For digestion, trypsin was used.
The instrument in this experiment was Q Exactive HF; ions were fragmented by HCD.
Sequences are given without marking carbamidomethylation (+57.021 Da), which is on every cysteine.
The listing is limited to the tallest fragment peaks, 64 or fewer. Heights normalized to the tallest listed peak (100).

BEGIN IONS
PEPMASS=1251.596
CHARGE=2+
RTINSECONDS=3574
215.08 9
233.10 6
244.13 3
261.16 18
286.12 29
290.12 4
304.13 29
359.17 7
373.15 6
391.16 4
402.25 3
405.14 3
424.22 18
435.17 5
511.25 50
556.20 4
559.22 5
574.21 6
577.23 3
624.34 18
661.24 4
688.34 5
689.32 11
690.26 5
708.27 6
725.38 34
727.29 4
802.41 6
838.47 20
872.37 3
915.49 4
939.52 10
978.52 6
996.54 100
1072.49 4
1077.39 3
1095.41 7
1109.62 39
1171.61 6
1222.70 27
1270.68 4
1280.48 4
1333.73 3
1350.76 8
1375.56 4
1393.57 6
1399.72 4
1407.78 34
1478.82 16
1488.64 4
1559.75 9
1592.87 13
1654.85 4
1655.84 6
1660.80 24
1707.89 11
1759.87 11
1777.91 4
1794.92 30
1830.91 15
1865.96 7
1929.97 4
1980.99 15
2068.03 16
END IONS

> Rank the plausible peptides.
MTAMSN[+0.9840]ASDNAGQLIGTLTLSYNK
Assignment confidence: almost certain

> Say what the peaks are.
261.16	y2 +NK
424.22	y3 +Y
511.25	y4 +S
624.34	y5 +L
725.38	y6 +T
838.47	y7 +L
939.52	y8 +T
996.54	y9 +G
1109.62	y10 +I
1222.70	y11 +L
1350.76	y12 +Q
1407.78	y13 +G
1478.82	y14 +A
1592.87	y15 +N
1707.89	y16 +D
1794.92	y17 +S
1865.96	y18 +A
1980.99	y19 +N[+0.9840]
2068.03	y20 +S
233.10	b2 +MT
304.13	b3 +A
435.17	b4 +M
708.27	b7 +SN[+0.9840]A
1095.41	b11
1280.48	b13 +GQ
1393.57	b14 +L
244.13	y2-NH3
978.52	y9-H2O
1333.73	y12-NH3
215.08	b2-H2O
286.12	b3-H2O
690.26	b7-H2O
1077.39	b11-H2O
1375.56	b14-H2O
1488.64	b15-H2O
290.12	AMS internal
391.16	TAMS internal
405.14	AMSN[+0.9840] internal

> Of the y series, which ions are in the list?
y2, y3, y4, y5, y6, y7, y8, y9, y10, y11, y12, y13, y14, y15, y16, y17, y18, y19 and y20.